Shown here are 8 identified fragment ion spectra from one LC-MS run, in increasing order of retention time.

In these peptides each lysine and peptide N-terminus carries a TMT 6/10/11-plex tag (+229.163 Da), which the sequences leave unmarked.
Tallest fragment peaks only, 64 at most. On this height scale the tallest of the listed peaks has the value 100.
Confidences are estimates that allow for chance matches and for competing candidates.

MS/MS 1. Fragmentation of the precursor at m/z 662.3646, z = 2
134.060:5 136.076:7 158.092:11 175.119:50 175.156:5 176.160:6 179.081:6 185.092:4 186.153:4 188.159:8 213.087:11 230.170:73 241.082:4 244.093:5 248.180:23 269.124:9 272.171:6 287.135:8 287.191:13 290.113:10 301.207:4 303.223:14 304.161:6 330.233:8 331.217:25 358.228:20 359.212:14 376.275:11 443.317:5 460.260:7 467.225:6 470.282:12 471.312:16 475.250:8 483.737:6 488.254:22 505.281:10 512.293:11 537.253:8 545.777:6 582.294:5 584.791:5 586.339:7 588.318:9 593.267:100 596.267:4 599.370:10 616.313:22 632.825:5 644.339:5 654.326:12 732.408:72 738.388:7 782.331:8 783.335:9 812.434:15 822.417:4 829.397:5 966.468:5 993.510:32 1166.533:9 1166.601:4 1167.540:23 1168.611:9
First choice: TPSAPEHISR [95%]
Molecular formula: C54[13C]4H95N16[15N]O18; Theoretical neutral mass: 1322.7146 Da; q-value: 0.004; Taxon: Drosophila melanogaster; Order taken from the database: P2-A4, P5-E6, I8-S9
Peak annotations: 230.170 tag ion, 175.119 y1, 993.510 y9, 331.217 b1, 488.254 y9-H2O^2, 812.434 b6, 303.223 a1, 512.293 y4, 158.092 y1-NH3, 475.250 b7^2, 586.339 b4, 738.388 y6, 467.225 internal EHIS

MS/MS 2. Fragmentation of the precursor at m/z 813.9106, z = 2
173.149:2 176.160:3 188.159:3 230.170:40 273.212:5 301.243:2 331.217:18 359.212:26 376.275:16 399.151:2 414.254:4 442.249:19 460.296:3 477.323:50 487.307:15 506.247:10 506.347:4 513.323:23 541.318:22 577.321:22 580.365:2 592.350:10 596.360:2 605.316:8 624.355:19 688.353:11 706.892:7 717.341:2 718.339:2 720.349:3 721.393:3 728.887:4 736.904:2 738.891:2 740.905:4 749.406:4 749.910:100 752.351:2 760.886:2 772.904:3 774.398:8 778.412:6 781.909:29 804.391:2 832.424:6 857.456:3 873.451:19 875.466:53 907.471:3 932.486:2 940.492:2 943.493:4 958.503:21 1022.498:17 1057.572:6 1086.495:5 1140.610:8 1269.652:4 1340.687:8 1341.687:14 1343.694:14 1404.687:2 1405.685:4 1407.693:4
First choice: EM(ox)VM(ox)PGEDTK [99%]
Molecular formula: C62[13C]8H117N13[15N]2O24S2; Theoretical neutral mass: 1625.8046 Da; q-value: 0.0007; Order taken from the database: none
Peak annotations: 875.466 y6, 477.323 y2, 230.170 tag ion, 781.909 p-CH4SO^2, 359.212 b1, 577.321 a3, 541.318 b3-CH4SO, 958.503 y7-CH4SO, 442.249 b2-CH4SO, 331.217 a1, 1022.498 y7, 376.275 y1, 688.353 b4-CH4SO, 592.350 y3, 506.247 b2, 605.316 b3, 1057.572 y8-CH4SO, 778.412 y5, 1086.495 b8-CH4SO, 460.296 y2-NH3, 721.393 y4, 857.456 y6-H2O, 399.151 internal PGED, 752.351 b4

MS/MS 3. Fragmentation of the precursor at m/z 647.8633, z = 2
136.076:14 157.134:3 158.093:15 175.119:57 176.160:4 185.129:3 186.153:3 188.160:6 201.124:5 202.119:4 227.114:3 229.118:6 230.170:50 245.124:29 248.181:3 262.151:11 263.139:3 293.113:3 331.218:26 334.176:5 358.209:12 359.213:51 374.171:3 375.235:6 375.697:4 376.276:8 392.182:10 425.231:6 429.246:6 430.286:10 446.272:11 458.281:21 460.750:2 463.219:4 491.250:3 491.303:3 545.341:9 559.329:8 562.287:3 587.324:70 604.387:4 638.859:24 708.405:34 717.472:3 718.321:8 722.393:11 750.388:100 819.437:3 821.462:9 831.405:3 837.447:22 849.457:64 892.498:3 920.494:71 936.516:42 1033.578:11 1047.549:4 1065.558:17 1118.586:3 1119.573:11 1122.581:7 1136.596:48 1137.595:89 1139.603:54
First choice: EVEYVALSR [99%]
Molecular formula: C55[13C]4H96N13[15N]O18; Theoretical neutral mass: 1293.7132 Da; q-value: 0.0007; Taxon: Drosophila melanogaster; Order taken from the database: none
Peak annotations: 750.388 b4, 920.494 b6, 587.324 b3, 849.457 b5, 175.119 y1, 359.213 b1, 230.170 tag ion, 936.516 y8, 708.405 y6, 245.124 y2-NH3, 331.218 a1, 638.859 p-H2O^2, 837.447 y7, 458.281 b2, 158.093 y1-NH3, 136.076 immonium Y, 358.209 y3-NH3, 446.272 y4, 722.393 a4, 262.151 y2, 1033.578 b7, 430.286 a2, 392.182 internal VEY, 545.341 y5, 821.462 a5, 559.329 a3, 375.235 y3, 429.246 y4-NH3, 229.118 internal VE, 334.176 internal YVA, 201.124 internal LS, 463.219 internal EYVA, 293.113 internal EY, 185.129 internal AL, 491.250 internal VEYV, 819.437 y7-H2O, 263.139 internal YV, 892.498 a6, 374.171 internal VEY-H2O, 157.134 internal AL-CO

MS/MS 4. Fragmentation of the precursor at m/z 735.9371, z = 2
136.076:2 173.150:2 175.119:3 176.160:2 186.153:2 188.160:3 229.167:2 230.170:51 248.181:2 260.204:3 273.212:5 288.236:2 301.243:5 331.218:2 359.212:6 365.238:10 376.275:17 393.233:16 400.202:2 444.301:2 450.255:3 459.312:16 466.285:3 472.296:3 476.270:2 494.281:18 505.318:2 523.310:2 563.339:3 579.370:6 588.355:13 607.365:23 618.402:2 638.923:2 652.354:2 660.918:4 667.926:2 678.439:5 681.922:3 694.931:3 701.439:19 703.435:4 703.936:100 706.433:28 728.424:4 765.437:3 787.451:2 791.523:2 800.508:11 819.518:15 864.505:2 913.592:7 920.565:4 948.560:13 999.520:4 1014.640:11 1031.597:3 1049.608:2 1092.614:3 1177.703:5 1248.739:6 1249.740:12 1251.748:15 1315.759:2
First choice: YTLVLEM(ox)K [99%]
Molecular formula: C62[13C]8H117N11[15N]2O18S; Theoretical neutral mass: 1469.8569 Da; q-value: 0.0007; Taxon: Drosophila melanogaster; Order taken from the database: none
Peak annotations: 703.936 p-CH4SO^2, 230.170 tag ion, 706.433 b4, 607.365 b3, 701.439 y4-CH4SO, 494.281 b2, 376.275 y1, 393.233 b1, 459.312 y2-CH4SO, 819.518 b5, 948.560 b6, 588.355 y3-CH4SO, 1014.640 y7-CH4SO, 800.508 y5-CH4SO, 365.238 a1, 913.592 y6-CH4SO, 579.370 a3, 678.439 a4, 920.565 a6, 466.285 a2, 1031.597 b7-CH4SO, 765.437 y4, 523.310 y2, 791.523 a5, 136.076 immonium Y, 864.505 y5, 652.354 y3, 476.270 b2-H2O

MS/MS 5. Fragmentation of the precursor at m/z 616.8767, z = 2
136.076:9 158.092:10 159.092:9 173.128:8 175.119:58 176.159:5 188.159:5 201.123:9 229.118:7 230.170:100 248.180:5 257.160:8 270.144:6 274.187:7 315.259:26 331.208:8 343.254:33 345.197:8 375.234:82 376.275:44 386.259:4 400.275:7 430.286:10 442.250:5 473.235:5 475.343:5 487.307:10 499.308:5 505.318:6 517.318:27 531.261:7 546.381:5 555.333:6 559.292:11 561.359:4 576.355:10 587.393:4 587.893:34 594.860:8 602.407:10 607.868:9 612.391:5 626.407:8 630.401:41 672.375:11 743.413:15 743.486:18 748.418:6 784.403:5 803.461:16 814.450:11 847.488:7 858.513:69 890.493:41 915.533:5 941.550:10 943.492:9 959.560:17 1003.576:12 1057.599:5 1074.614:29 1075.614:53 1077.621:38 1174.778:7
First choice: ISSILDTVR [99%]
Molecular formula: C51[13C]4H98N13[15N]O17; Theoretical neutral mass: 1231.7339 Da; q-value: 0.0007; Taxon: Drosophila melanogaster; Order taken from the database: none
Peak annotations: 230.170 tag ion, 375.234 y3, 858.513 b6, 175.119 y1, 890.493 y8, 630.401 b4, 343.254 b1, 517.318 b3, 315.259 a1, 743.486 b5, 959.560 b7, 803.461 y7, 430.286 b2, 941.550 b7-H2O, 602.407 a4, 158.092 y1-NH3, 607.868 p-H2O^2, 201.123 internal SI, 173.128 internal SI-CO, 257.160 y2-NH3, 274.187 y2, 229.118 internal LD, 499.308 b3-H2O, 612.391 b4-H2O, 473.235 y4-NH3

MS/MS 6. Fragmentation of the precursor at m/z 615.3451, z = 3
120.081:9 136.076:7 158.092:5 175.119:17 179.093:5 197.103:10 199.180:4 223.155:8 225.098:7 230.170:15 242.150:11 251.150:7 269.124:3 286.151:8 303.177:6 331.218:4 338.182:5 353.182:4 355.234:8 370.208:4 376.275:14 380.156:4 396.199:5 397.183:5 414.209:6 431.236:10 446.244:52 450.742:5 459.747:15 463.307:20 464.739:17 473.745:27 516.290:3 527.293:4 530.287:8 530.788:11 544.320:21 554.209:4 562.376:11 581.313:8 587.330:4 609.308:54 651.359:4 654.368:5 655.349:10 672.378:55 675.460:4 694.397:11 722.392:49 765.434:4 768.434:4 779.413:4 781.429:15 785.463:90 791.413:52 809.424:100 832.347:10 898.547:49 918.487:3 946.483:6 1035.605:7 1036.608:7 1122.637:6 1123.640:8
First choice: TDYLSHLIQLQQR [99%]
Molecular formula: C79[13C]4H135N22[15N]O24; Theoretical neutral mass: 1843.0155 Da; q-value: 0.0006; Taxon: Drosophila melanogaster; Order taken from the database: none
Peak annotations: 809.424 b5, 785.463 y6, 672.378 y5, 609.308 b3, 446.244 b2, 791.413 b5-H2O, 722.392 b4, 898.547 y7, 473.745 b6^2, 544.320 y4, 175.119 y1, 464.739 b6-H2O^2, 230.170 tag ion, 781.429 a5, 242.150 internal IQ, 530.788 b7^2+i, 694.397 a4, 431.236 y3, 197.103 internal SH-CO, 655.349 y5-NH3, 581.313 a3, 530.287 b7^2, 355.234 internal LIQ, 223.155 internal HL-CO, 1123.640 y9+i, 286.151 y2-NH3, 251.150 internal HL, 1036.608 y8+i, 225.098 internal SH, 1035.605 y8, 136.076 immonium Y, 946.483 b6, 414.209 y3-NH3, 1122.637 y9, 303.177 y2, 338.182 internal LSH, 158.092 y1-NH3, 331.218 b1, 370.208 internal QLQ, 527.293 y4-NH3, 768.434 y6-NH3, 918.487 a6

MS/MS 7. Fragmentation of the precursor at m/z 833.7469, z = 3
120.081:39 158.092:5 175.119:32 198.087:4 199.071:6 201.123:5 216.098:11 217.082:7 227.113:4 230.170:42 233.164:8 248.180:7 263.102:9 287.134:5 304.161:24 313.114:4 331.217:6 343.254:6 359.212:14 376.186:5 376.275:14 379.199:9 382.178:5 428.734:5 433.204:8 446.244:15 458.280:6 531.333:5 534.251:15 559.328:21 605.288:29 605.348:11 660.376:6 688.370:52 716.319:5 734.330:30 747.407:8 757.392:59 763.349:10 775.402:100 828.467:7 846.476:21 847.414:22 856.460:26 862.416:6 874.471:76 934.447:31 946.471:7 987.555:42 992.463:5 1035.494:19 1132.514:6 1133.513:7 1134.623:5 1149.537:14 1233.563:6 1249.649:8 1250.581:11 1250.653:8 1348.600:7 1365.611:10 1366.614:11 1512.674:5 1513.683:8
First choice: ESLESVLFDTNTSLEATEER [99%]
Molecular formula: C103[13C]4H172N25[15N]O42; Theoretical neutral mass: 2498.2227 Da; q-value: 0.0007; Taxon: Drosophila melanogaster; Order taken from the database: none
Peak annotations: 775.402 b5, 874.471 b6, 757.392 b5-H2O, 688.370 b4, 987.555 b7, 230.170 tag ion, 120.081 immonium F, 175.119 y1, 934.447 y8, 734.330 y6, 605.288 y5, 856.460 b6-H2O, 304.161 y2, 847.414 y7, 559.328 b3, 846.476 a6, 1035.494 y9, 534.251 y4, 446.244 b2, 359.212 b1, 1149.537 y10, 216.098 internal TN, 1366.614 y12+i, 1250.581 y11, 1365.611 y12, 263.102 internal FD, 1250.653 b9+i, 747.407 a5, 1249.649 b9, 1513.683 y13+i, 433.204 y3, 1133.513 y10-NH3+i, 217.082 internal ES, 1233.563 y11-NH3, 1132.514 y10-NH3, 331.217 a1, 199.071 internal ES-H2O, 660.376 a4, 1134.623 b8, 201.123 internal SL, 531.333 a3, 716.319 y6-H2O, 158.092 y1-NH3, 376.186 internal LFD, 1512.674 y13, 287.134 y2-NH3, 198.087 internal TN-H2O

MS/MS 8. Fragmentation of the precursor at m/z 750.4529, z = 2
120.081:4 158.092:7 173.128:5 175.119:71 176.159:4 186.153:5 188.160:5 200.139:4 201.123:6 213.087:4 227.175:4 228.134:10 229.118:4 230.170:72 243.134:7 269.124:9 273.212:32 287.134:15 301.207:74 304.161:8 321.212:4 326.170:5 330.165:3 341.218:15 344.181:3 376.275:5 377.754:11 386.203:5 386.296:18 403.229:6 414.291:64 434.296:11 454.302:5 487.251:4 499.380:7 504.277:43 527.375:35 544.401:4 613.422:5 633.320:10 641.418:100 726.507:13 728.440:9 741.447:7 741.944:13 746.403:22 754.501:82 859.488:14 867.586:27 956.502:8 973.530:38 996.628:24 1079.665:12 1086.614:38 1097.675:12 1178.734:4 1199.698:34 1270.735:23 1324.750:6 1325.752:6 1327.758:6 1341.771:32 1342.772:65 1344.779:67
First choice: ALLNIIETVER [99%]
Molecular formula: C64[13C]4H119N16[15N]O20; Theoretical neutral mass: 1498.8922 Da; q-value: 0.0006; Taxon: Drosophila melanogaster; Order taken from the database: none
Peak annotations: 641.418 b4, 754.501 b5, 301.207 b1, 230.170 tag ion, 175.119 y1, 414.291 b2, 504.277 y4, 973.530 y8, 1086.614 y9, 527.375 b3, 1199.698 y10, 273.212 a1, 867.586 b6, 996.628 b7, 746.403 y6, 386.296 a2, 287.134 y2-NH3, 341.218 internal LLN, 859.488 y7, 726.507 a5, 741.944 p-NH3^2, 1097.675 b8, 1079.665 b8-H2O, 228.134 internal LN, 633.320 y5, 304.161 y2, 956.502 y8-NH3, 741.447 p-H2O^2, 499.380 a3, 243.134 internal IE, 158.092 y1-NH3, 403.229 y3, 201.123 internal TV, 454.302 internal LLNI, 326.170 internal IET-H2O, 386.203 y3-NH3, 613.422 a4, 173.128 internal TV-CO, 200.139 internal LN-CO, 227.175 internal LL, 1178.734 b9-H2O, 229.118 internal VE, 487.251 y4-NH3, 344.181 internal IET, 330.165 internal ETV

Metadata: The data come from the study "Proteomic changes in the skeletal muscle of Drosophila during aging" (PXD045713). Sample species: Drosophila melanogaster. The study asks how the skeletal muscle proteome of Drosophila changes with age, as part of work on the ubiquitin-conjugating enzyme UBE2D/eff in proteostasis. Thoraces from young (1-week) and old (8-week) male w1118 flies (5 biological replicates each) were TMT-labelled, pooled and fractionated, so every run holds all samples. The sample: run type: fraction series; strain: w1118; material: thorax (skeletal muscle), male; mixed conditions: age 1 week and 8 weeks; fraction: 7. The proteins underwent trypsin digestion. Acquired on Orbitrap Fusion with HCD.